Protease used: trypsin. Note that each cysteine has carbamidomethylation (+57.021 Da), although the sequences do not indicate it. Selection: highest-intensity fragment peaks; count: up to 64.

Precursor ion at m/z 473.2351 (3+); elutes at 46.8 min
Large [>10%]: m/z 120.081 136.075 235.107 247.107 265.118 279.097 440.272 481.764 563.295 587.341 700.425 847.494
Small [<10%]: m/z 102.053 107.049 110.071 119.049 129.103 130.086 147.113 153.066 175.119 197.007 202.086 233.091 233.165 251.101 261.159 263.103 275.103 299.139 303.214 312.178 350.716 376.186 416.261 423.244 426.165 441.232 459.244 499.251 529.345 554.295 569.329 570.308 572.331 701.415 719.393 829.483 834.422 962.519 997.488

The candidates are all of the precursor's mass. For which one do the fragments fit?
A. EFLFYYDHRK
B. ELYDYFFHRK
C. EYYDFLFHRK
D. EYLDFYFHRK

EYYDFLFHRK (C). Matches (b and y ions) = 3 for A, 4 for B, 10 for C and 5 for D.

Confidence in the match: firm
Assigned peaks:
y1 147.11
y2 303.21
y3 440.27
y4 587.34
y5 700.43
y5 2+ 350.72
y6 847.49
y7 962.52
y7 2+ 481.76
y8 2+ 563.30
y1-H2O 129.10
y1-NH3 130.09
y3-NH3 423.24
y4-H2O 569.33
y4-NH3 570.31
y8-H2O 2+ 554.30
b2-H2O 275.10
a1 102.05
a2 265.12
internal-FL-CO 233.17
internal-DF-CO 235.11
internal-YD-CO 251.10
internal-FL 261.16
internal-DF 263.10
internal-YD 279.10
internal-DFL 376.19
internal-YDF 426.17
internal-FHR 441.23
immonium H 110.07
immonium F 120.08
immonium Y 136.08